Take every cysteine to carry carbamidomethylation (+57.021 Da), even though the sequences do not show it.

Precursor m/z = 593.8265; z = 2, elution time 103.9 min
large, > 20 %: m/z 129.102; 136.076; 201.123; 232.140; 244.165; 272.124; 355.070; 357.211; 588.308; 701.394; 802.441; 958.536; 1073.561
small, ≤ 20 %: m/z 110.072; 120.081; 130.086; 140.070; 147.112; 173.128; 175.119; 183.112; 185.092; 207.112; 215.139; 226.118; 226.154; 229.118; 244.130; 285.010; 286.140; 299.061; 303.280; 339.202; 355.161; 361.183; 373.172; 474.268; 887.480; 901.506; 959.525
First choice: LN(+0.98)GVTLNLEGR
P(correct): 0.99
Mods: deamidation on N2 | Intensity explained: 52% | Bond coverage: 10 of 10
Ion assignments:
| m/z | ion |
|---|---|
| 802.441 | y7 |
| 1073.561 | y10 |
| 701.394 | y6 |
| 588.308 | y5 |
| 232.140 | y2 |
| 201.123 | a2 |
| 272.124 | int N(+0.98)GV |
| 958.536 | y9 |
| 901.506 | y8 |
| 175.119 | y1 |
| 474.268 | y4 |
| 361.183 | y3 |
| 286.140 | b3 |
| 229.118 | b2 |
| 215.139 | int TL |
| 373.172 | int N(+0.98)GVT |

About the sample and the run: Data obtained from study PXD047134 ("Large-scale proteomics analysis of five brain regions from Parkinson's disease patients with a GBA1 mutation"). organism=Homo sapiens. Conditions of this sample: material: brain tissue; clinical group: control. Proteolytic enzyme: trypsin. How were the spectra acquired? On Q Exactive HF, using HCD.